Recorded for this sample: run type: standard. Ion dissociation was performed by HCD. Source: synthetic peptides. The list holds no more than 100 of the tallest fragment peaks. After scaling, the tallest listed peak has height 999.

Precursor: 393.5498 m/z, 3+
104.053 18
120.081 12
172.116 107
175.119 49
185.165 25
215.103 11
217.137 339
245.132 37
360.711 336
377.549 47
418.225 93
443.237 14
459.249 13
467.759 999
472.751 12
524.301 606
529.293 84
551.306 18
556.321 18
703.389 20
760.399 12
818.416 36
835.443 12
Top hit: MIVDFLRER (0.99)
Formula: C52H87N15O14S
Monoisotopic mass: 1177.6278 Da
Precursor error: -0.2 ppm
Bond coverage: 5 of 8
Neutral mass: 1177.628 Da
Order taken from the database: F5-E8
Annotated peaks: immonium M at 104.053; immonium F at 120.081; y1 at 175.119; internal VD at 215.103; a2 at 217.137; b2 at 245.132; y5 2+ at 360.711; y6 2+ at 418.225; y3-NH3 at 443.237; y7-NH3 2+ at 459.249; y7 2+ at 467.759; y8 2+ at 524.301; y4-NH3 at 556.321; y5-NH3 at 703.389; y6-NH3 at 818.416; y6 at 835.443